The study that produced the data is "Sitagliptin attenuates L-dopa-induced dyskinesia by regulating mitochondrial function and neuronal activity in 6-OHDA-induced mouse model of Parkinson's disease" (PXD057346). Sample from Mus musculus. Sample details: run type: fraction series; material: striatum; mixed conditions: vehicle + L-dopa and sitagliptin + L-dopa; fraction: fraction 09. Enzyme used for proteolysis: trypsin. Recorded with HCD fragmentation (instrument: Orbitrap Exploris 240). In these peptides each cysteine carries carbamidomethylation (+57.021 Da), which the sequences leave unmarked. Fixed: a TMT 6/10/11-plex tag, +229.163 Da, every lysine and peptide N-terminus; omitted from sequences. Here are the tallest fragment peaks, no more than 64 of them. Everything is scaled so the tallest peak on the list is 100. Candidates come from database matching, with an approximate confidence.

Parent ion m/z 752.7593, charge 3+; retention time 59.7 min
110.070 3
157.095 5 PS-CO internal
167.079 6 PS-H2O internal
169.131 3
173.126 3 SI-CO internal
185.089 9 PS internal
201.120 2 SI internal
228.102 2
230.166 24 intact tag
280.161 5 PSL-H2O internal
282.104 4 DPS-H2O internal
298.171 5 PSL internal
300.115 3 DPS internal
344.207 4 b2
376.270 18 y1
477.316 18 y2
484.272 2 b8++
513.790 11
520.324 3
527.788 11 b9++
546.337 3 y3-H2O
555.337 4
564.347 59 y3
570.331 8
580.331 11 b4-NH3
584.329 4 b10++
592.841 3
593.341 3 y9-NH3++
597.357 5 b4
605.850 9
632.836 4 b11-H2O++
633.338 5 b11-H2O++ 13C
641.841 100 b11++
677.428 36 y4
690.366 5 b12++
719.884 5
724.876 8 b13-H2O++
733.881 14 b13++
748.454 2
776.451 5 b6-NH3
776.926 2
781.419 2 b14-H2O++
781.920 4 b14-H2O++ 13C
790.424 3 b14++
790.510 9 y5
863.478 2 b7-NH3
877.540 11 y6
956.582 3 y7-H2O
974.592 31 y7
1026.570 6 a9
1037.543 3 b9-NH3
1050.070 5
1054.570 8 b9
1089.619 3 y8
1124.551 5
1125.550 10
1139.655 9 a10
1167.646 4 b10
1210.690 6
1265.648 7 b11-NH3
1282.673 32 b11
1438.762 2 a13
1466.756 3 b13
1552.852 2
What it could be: {"GGPRPVSSSIDPSLLSTK": "high"}
Chemical formula: C93[13C]8H172N24[15N]2O31 | Calculated monoisotopic mass: 2255.2891 Da | Precursor mass error: -14.6 ppm | Cleavages seen: 12 of 17 | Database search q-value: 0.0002